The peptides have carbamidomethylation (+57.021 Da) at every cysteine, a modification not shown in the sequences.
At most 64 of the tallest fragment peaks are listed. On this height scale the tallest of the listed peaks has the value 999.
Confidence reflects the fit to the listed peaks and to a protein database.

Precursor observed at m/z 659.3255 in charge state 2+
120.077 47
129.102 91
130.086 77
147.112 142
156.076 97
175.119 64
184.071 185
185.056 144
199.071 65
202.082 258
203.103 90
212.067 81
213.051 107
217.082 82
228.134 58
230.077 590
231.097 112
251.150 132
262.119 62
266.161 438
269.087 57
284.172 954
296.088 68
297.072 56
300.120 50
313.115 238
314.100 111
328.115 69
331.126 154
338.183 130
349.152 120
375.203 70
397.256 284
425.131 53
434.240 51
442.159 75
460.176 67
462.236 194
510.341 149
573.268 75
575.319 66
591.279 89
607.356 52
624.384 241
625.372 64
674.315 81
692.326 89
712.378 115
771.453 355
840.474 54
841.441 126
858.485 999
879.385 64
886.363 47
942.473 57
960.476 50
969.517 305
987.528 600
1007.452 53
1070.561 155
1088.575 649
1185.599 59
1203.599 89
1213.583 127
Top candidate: NDTESFNLIHK
Match confidence: 0.99
Elemental formula: C57H88N16O20
Precursor mass error: +0.3 ppm
Share of listed intensity explained: 79%
Bond coverage: 10 of 10
Matched peaks:
y1: 147.112
y2: 284.172
y3: 397.256
y4: 510.341
y5: 624.384
y6: 771.453
y7: 858.485
y8: 987.528
y9: 1088.575
y10: 1203.599
b2: 230.077
b3: 331.126
y1-18: 129.102
y1-17: 130.086
y2-18: 266.161
y5-17: 607.356
y7-18: 840.474
y8-18: 969.517
y9-18: 1070.561
y10-18: 1185.599
b2-18: 212.067
b2-17: 213.051
b3-18: 313.115
b3-17: 314.100
b4-18: 442.159
a2: 202.082
internal-DT-18: 199.071
internal-TE-28: 203.103
internal-DT: 217.082
internal-NL: 228.134
internal-TE: 231.097
internal-IH: 251.150
internal-FN: 262.119
internal-SFN: 349.152
internal-FNL: 375.203
internal-SFNL: 462.236

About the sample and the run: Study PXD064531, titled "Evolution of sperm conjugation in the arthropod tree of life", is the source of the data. Sample conditions: organism: Cuerna striata; material: spermatostyles (pooled from several males); extract: SDS-PAGE gel slice, in-gel tryptic digest; fraction: gel slice 4. For digestion, trypsin was used. Instrument | Orbitrap Fusion Lumos.